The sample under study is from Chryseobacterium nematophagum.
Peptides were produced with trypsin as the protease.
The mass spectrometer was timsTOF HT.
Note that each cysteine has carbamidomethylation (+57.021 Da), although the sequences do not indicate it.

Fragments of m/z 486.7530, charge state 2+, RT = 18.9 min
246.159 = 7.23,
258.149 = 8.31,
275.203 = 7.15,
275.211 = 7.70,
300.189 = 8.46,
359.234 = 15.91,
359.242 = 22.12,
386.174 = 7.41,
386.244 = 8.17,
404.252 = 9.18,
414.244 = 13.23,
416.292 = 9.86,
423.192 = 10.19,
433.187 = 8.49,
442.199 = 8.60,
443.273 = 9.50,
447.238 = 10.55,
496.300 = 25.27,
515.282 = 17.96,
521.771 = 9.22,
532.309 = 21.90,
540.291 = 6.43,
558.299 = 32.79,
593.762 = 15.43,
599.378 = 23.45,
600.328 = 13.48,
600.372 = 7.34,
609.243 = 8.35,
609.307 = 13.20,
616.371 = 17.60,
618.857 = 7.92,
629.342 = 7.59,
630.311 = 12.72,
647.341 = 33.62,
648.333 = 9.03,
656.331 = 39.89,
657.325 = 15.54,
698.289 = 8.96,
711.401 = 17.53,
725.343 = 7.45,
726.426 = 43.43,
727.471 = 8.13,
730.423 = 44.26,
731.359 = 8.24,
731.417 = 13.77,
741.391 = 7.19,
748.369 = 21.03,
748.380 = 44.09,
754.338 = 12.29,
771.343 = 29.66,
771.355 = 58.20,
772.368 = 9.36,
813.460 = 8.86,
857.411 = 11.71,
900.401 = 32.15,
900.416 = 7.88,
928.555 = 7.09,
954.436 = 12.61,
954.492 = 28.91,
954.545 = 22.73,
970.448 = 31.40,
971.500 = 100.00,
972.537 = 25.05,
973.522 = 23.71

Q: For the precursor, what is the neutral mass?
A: Taking the proton mass 1.00728 off the m/z and then multiplying by 2 gives 971.491 Da.

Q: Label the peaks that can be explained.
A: 275.211: y2 +KK; 404.252: y3 +E; 532.309: y4 +Q; 647.341: y5 +D; 748.380: y6 +T; 698.289: b6; 386.244: y3-H2O; 515.282: y4-NH3; 258.149: y4-NH3 2+; 630.311: y5-NH3; 731.359: y6-NH3; 423.192: b4-H2O

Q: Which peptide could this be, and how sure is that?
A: (-17.03)-QLTDQEKK
Confidence: near certain
Looks chimeric with: DGTRKPVTDAENCHLAR (4+), giving 246.159: y2; 359.242: y3; 496.300: y4; 558.299: b5; 656.331: y5; 970.448: y8